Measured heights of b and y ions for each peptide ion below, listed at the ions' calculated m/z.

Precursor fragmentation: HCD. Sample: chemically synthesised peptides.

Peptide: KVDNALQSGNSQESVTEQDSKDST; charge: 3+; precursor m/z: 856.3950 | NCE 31
120.066 30 y1
207.098 15 y2
228.171 6 b2
343.198 15 b3
385.214 5 b7(2+)
390.672 4 y7(2+)
428.730 4 b8(2+)
450.219 32 y4
457.241 11 b4
505.717 5 y9(2+)
514.262 9 b10(2+)
528.278 29 b5
537.251 41 y5
557.778 37 b11(2+)
621.807 4 b12(2+)
641.362 61 b6
652.278 48 y6
686.329 29 b13(2+)
729.845 7 b14(2+)
769.420 71 b7
780.337 31 y7
829.903 7 b16(2+)
856.452 45 b8
909.380 35 y8
913.474 15 b9
1010.427 100 y9
1027.517 28 b10
1109.496 20 y10
1114.549 16 b11
1181.044 10 b22(2+)
1196.528 31 y11
1224.560 7 b23(2+)
1242.607 10 b12
1325.570 18 y12
1371.650 11 b13
1458.682 3 b14
1557.750 8 b15

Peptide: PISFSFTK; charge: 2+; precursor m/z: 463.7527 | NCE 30
147.113 64 y1
211.144 40 b2
248.160 22 y2
298.176 11 b3
395.229 13 y3
415.226 6 y7(2+)
482.261 8 y4
629.329 14 y5
716.361 100 y6
780.393 6 b7
829.445 32 y7

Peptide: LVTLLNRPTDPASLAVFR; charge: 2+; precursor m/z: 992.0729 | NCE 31
175.119 11 y1
213.160 2 b2
314.207 2 b3
322.187 2 y2
427.292 2 b4
492.293 2 y4
810.520 6 b7
860.499 100 y8
975.526 5 y9
1123.647 75 b10
1173.626 11 y11

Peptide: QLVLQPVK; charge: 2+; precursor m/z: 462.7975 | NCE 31
147.113 29 y1
242.150 21 b2
246.181 7 y2
292.692 1 y5(2+)
341.218 11 b3
342.226 4 y6(2+)
343.234 100 y3
471.293 13 y4
582.361 2 b5
584.377 48 y5
683.445 51 y6
796.529 7 y7

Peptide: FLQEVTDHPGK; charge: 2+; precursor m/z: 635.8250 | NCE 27
147.113 5 y1
204.134 7 y2
261.160 60 b2
301.187 79 y3
327.664 1 y6(2+)
377.198 3 y7(2+)
389.218 38 b3
438.246 29 y4
441.719 1 y8(2+)
505.749 79 y9(2+)
518.261 29 b4
553.273 21 y5
562.291 43 y10(2+)
617.329 13 b5
654.321 83 y6
718.377 3 b6
753.389 62 y7
833.404 5 b7
882.432 100 y8
970.463 23 b8
1010.490 87 y9
1067.516 2 b9
1123.574 5 y10